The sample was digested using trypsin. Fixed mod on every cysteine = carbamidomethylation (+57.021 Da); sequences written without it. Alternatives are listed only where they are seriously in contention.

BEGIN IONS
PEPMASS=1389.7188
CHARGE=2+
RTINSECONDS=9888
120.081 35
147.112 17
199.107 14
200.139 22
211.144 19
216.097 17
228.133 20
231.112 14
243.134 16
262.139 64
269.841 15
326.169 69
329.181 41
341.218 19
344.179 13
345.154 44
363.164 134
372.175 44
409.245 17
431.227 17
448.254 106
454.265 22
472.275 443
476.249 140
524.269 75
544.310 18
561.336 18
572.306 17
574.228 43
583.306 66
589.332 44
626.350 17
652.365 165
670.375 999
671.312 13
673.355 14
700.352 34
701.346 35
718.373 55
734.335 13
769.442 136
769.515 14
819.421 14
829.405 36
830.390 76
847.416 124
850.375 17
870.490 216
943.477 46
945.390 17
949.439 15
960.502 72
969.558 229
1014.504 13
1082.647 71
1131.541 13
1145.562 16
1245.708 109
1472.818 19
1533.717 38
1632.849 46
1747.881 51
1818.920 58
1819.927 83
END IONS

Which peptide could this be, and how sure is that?
FTNLLEEIADCNIYIVTVPTPIDK - 99%

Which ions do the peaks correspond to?
y1 = 147.112, y2 = 262.139, y4 = 472.275, y6 = 670.375, y7 = 769.442, y8 = 870.490, y9 = 969.558, y10 = 1082.647, y11 = 1245.708, y13 = 1472.818, y14 = 1632.849, y15 = 1747.881, y16 = 1818.920, b3 = 363.164, b4 = 476.249, b5 = 589.332, b6 = 718.373, b7 = 847.416, b8 = 960.502, b13 = 1533.717, y4-H2O = 454.265, y6-H2O = 652.365, b2-H2O = 231.112, b3-H2O = 345.154, b5-NH3 = 572.306, b6-NH3 = 701.346, b7-H2O = 829.405, b7-NH3 = 830.390, b8-NH3 = 943.477, b9-NH3 = 1014.504, a4 = 448.254, a5 = 561.336, a7 = 819.421, internal PT = 199.107, internal NL-CO = 200.139, internal PI = 211.144, internal TN = 216.097, internal NL = 228.133, internal LE = 243.134, internal PID = 326.169, internal TNL = 329.181, internal NLL = 341.218, internal LEE = 372.175, internal PTPI = 409.245, internal PTPID = 524.269, immonium F = 120.081, y16 isotope = 1819.927

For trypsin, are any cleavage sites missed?
There are none.

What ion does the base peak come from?
The peak at m/z 670.375 belongs to y6, i.e. the last 6 residues (PTPIDK), charge 1+.

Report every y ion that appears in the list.
y1, y2, y4, y6, y7, y8, y9, y10, y11, y13, y14, y15 and y16.